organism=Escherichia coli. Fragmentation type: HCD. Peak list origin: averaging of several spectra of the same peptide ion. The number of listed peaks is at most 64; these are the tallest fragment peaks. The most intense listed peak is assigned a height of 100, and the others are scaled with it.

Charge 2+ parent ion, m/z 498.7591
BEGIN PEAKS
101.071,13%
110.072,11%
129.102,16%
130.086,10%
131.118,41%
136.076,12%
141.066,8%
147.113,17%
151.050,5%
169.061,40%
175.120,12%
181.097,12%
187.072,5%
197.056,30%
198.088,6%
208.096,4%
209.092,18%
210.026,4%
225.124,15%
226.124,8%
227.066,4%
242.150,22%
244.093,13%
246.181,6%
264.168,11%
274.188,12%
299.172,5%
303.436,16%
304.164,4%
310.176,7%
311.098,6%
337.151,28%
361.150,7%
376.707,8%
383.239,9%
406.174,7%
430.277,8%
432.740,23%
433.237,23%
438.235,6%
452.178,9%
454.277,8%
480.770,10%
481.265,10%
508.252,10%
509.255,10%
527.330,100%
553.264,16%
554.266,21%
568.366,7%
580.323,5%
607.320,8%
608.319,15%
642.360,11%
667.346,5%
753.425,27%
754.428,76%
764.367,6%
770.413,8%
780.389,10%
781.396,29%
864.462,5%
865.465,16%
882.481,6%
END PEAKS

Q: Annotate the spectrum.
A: 175.120 [y1+], 274.188 [y2+], 430.277 [y4+], 527.330 [y5+], 264.168 [y5++], 642.360 [y6+], 770.413 [y7+], 376.707 [y7-H2O++], 209.092 [b2-H2O+], 337.151 [b3-H2O+], 452.178 [b4-H2O+], 101.071 [Q immonium]

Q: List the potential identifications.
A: EPQDPGVVR
How sure: 99%
Other possibilities: -

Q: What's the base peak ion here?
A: m/z 527.330 is due to y5+, that is, the last 5 residues (PGVVR), charge 1+.

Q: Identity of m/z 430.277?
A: m/z 430.277 is labelled y4+, which refers to the last 4 residues (GVVR), charge 1+.